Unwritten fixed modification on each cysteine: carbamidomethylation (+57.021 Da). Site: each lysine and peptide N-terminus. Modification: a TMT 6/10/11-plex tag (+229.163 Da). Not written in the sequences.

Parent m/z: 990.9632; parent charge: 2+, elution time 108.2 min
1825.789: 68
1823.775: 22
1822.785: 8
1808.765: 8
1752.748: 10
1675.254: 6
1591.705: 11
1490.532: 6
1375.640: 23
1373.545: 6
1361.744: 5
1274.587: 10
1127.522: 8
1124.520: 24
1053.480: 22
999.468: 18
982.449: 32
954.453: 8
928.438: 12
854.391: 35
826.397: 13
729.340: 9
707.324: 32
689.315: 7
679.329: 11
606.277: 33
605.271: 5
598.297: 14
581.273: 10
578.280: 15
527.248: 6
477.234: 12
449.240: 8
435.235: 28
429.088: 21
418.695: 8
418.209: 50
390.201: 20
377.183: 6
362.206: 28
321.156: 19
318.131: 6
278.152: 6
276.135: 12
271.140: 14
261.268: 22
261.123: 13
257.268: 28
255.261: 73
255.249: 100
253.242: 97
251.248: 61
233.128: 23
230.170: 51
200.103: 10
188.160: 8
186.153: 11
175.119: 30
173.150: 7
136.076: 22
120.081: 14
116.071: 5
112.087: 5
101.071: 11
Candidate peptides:
1) CSETFQAAQMYPYR (0.99)
Modifications: only the fixed ones
Monoisotopic mass: 1979.9073 Da
Neutral mass: 1979.912 Da
Order not fixed by the main ion series: P12-Y13
Identified fragments: cleaved tag at 230.170, y3-NH3+ at 418.209, b5+ at 854.391, b3+ at 606.277, b6+ at 982.449, b4+ at 707.324, y1+ at 175.119, a1+ at 362.206, y3+ at 435.235, b8+ at 1124.520, y11+ at 1375.640, YP-CO internal at 233.128, b7+ at 1053.480, imm Y at 136.076, b1+ at 390.201, y2-NH3+ at 321.156, y8+ at 999.468, a3+ at 578.280, imm F at 120.081, QAA internal at 271.140, y4+ at 598.297, YP internal at 261.123, a5+ at 826.397, b2+ at 477.234, y7+ at 928.438, FQ internal at 276.135, imm Q at 101.071, y13+ at 1591.705, y11-H2O++ at 679.329, QA internal at 200.103, y4-NH3+ at 581.273, y10+ at 1274.587, y5+ at 729.340, a6+ at 954.453, y9+ at 1127.522, a2+ at 449.240, b4-H2O+ at 689.315, TFQ internal at 377.183, SET internal at 318.131, imm R-NH3 at 112.087

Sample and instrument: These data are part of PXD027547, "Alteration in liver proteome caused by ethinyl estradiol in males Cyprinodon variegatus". The sample material stems from Cyprinodon variegatus. The sample: run type: fraction series; material: liver; sex: male; TMT mix: 5 ethinyl estradiol 100 ng/L pools and 5 solvent control (DMSO) pools; time: 7 days exposure. The protease used was trypsin. The instrument was LTQ Orbitrap Elite.